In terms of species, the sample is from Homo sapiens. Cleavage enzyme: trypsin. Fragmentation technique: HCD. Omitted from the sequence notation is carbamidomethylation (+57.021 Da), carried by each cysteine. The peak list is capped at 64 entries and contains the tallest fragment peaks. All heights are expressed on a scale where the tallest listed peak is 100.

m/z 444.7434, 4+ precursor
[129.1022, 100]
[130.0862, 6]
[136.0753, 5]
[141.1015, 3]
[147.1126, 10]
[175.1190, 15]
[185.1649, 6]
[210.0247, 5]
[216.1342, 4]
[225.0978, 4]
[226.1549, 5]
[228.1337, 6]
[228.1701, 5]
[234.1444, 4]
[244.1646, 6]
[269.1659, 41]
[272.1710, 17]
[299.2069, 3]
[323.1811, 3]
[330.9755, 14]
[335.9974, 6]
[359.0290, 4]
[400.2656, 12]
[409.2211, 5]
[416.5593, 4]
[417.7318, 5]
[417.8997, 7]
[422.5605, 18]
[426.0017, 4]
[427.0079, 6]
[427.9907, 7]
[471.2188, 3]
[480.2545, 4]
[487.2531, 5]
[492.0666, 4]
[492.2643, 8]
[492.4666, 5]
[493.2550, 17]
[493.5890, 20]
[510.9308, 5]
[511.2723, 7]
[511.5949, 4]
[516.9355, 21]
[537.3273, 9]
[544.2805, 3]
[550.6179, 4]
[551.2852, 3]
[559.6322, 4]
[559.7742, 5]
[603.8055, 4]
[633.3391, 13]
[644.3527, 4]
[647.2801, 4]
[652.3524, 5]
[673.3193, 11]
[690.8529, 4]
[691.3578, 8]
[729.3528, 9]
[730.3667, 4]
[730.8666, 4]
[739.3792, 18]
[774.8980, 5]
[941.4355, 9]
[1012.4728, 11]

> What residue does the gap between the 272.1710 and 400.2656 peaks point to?
gap=128.0946; residue=lysine (K); residue mass=128.0950

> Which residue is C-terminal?
Arginine, symbol R.

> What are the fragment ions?
y1+ (175.1190); y2+ (272.1710); y3+ (400.2656); y4+ (537.3273); y4++ (269.1659); y5+ (652.3524); y10++ (633.3391); y10+++ (422.5605); y11++ (690.8529); y12++ (739.3792); y12+++ (493.2550); y13++ (774.8980); y13+++ (516.9355); y14+++ (559.6322); b2+ (228.1701); b3+ (299.2069); y12-H2O++ (730.3667); y12-NH3++ (730.8666); b3-H2O++ (141.1015); y12+++ isotope (493.5890)

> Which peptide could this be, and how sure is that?
VKAPDNRETLDHKPR
Est. probability: 99%

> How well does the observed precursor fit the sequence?
With a calculated m/z of 444.7432, the error comes to +0.4 ppm.